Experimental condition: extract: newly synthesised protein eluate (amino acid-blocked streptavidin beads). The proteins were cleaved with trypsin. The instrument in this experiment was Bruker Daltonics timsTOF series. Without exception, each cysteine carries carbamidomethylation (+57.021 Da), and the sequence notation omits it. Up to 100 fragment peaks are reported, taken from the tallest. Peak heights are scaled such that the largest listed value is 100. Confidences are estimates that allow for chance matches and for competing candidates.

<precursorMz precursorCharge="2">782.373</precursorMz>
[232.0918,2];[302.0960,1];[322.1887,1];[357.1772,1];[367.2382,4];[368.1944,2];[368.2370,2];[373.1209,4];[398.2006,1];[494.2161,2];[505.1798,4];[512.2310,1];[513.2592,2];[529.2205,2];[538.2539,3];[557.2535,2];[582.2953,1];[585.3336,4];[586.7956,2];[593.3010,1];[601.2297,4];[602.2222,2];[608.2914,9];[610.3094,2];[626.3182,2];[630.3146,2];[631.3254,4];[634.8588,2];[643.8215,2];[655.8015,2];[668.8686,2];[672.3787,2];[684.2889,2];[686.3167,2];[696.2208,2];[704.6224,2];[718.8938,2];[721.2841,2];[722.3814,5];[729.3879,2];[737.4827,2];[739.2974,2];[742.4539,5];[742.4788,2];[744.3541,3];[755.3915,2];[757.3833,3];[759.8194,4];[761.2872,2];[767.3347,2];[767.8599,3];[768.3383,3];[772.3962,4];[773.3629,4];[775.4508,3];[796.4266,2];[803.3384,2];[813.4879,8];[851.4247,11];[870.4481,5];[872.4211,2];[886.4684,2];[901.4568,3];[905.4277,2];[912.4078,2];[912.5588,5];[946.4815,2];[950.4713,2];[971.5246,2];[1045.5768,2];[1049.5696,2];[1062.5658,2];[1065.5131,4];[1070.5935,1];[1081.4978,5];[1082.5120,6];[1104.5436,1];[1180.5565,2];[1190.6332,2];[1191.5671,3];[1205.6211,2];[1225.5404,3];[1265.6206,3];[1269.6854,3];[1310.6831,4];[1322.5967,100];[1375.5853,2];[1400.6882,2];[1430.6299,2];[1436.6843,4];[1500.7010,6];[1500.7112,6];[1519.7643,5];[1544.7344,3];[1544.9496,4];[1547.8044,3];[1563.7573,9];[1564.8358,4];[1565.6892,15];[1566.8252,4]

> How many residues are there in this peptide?
Residues: 14.

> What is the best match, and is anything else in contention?
AGIPCDVEIASEFR (confident)

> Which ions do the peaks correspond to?
m/z 322.1887: y2
m/z 538.2539: y4
m/z 722.3814: y6
m/z 851.4247: y7
m/z 950.4713: y8
m/z 1065.5131: y9
m/z 1225.5404: y10
m/z 1322.5967: y11
m/z 773.3629: prec-H2O 2+
m/z 601.2297: int PCDVE

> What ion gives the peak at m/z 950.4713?
m/z 950.4713 is assigned as y8, that is, the last 8 residues (VEIASEFR), charge 1+.

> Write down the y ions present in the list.
y2, y4, y6, y7, y8, y9, y10 and y11.

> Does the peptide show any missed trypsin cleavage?
No.

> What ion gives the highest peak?
The ion at m/z 1322.5967 is y11, corresponding to the last 11 residues (PCDVEIASEFR), charge 1+.